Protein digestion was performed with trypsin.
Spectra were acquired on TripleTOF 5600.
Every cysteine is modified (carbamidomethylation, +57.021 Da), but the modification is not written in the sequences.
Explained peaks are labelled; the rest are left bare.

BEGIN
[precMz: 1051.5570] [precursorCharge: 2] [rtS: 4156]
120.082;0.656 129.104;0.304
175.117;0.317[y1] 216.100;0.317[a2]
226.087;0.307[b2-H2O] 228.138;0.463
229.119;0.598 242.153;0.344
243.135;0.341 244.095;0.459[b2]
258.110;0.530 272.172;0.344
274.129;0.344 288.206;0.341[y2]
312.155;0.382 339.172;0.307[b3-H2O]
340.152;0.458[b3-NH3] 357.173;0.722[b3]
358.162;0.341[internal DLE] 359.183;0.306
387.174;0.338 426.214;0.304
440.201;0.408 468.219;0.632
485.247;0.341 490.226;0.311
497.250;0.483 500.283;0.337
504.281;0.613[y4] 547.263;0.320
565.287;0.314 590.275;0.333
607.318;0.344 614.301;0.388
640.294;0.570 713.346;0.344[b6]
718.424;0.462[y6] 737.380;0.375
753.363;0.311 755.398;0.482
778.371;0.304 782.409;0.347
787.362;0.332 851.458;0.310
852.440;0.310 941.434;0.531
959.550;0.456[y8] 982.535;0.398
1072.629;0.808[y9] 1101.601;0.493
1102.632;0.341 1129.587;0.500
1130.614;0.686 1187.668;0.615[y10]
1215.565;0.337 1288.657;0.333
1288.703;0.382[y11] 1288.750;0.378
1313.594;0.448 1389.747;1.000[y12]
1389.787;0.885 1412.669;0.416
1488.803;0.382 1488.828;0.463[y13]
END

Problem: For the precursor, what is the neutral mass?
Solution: Result 2101.099 Da; calc: (m/z − 1.00728) × 2.

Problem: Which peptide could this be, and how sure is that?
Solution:
* QDLEQVTTDLQLTISELR (99%)